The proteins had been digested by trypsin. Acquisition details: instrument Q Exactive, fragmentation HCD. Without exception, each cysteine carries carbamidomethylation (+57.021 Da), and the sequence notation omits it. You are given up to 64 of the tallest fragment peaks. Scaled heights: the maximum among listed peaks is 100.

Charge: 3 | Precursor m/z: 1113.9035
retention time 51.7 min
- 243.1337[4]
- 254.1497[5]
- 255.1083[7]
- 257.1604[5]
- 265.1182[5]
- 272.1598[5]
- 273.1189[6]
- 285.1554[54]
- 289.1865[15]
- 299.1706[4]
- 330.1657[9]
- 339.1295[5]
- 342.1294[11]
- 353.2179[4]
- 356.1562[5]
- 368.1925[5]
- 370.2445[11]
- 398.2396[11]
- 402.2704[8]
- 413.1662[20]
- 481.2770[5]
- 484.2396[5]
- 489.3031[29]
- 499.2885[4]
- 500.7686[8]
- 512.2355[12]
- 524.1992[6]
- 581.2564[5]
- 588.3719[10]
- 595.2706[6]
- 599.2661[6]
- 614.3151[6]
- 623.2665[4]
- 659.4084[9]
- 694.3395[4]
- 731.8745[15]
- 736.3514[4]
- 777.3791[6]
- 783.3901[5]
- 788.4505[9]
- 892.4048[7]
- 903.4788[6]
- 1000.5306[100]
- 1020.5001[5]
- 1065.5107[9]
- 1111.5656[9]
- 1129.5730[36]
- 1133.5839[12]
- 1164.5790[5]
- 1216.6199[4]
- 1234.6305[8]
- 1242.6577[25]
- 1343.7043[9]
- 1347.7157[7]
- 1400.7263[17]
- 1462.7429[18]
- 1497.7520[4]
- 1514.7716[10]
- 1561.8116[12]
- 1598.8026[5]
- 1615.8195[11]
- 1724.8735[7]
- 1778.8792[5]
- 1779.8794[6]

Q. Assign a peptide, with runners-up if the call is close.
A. VGQITDYDKLTLDVYTNGTLEPDEAVSLAAK, probability 99%

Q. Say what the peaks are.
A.
243.1337 → internal-LE
255.1083 → internal-TNG-H2O
257.1604 → a3
265.1182 → internal-YT
272.1598 → y3-NH3
273.1189 → internal-TNG
285.1554 → b3
289.1865 → y3
299.1706 → internal-GQI
330.1657 → internal-ITD
342.1294 → internal-EPD
370.2445 → a4
398.2396 → b4
402.2704 → y4
413.1662 → internal-PDEA
481.2770 → b5-H2O
489.3031 → y5
499.2885 → b5
500.7686 → y10++
512.2355 → internal-PDEAV
588.3719 → y6
599.2661 → internal-PDEAVS
614.3151 → b6
659.4084 → y7
731.8745 → b13++
777.3791 → b7
788.4505 → y8
892.4048 → b8
903.4788 → y9
1000.5306 → y10
1020.5001 → b9
1111.5656 → y11-H2O
1129.5730 → y11
1133.5839 → b10
1216.6199 → b11-H2O
1234.6305 → b11
1242.6577 → y12
1343.7043 → y13
1347.7157 → b12
1400.7263 → y14
1462.7429 → b13
1497.7520 → y15-NH3
1514.7716 → y15
1561.8116 → b14
1598.8026 → y16-NH3
1615.8195 → y16
1724.8735 → b15
1778.8792 → y17
1779.8794 → y17 M+1

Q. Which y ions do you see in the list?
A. y3, y4, y5, y6, y7, y8, y9, y10, y11, y12, y13, y14, y15, y16 and y17.

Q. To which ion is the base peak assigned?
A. You are looking at y10 at m/z 1000.5306, which corresponds to the last 10 residues (PDEAVSLAAK), charge 1+.

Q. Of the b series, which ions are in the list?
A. b3, b4, b5, b6, b7, b8, b9, b10, b11, b12, b13, b14 and b15.

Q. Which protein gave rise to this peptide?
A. DNA-directed RNA polymerase subunit alpha (rpoA, C7GCX5), residues 189 to 219.